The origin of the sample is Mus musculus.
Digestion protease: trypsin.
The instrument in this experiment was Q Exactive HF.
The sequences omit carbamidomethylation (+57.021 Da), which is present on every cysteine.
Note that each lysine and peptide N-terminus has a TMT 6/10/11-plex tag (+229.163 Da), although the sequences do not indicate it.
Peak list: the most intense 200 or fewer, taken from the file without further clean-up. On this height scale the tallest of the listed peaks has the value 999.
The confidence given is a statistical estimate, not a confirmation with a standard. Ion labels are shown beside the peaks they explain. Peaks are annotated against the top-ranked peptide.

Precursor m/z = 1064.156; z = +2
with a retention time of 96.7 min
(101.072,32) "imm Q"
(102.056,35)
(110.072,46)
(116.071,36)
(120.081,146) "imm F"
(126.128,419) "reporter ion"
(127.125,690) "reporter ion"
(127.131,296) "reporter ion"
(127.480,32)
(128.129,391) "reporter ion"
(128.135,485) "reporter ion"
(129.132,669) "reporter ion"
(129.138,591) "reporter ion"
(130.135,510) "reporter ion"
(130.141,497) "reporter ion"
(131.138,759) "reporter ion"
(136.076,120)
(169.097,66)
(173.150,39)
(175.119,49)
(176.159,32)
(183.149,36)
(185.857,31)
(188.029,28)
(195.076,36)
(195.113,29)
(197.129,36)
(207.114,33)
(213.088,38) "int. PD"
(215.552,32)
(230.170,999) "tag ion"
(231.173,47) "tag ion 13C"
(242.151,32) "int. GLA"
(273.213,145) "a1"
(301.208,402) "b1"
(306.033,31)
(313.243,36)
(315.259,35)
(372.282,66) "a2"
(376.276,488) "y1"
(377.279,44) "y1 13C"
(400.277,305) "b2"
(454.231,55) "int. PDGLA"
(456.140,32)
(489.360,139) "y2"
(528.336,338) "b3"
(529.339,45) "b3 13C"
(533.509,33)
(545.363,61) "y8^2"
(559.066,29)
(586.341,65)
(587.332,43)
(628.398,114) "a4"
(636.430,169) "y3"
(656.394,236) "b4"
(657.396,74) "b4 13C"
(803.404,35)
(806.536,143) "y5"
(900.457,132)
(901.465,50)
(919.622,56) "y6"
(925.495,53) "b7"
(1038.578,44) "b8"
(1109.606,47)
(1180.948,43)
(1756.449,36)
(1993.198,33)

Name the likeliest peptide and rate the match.
AVQQPDGLAVLGIFLK
Match confidence: 0.99

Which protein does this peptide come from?
Carbonic anhydrase 2 (Ca2, P00920), residues 133 to 148.

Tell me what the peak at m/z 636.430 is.
The peak at m/z 636.430 is the ion y3, which here means the last 3 residues (FLK), charge 1+.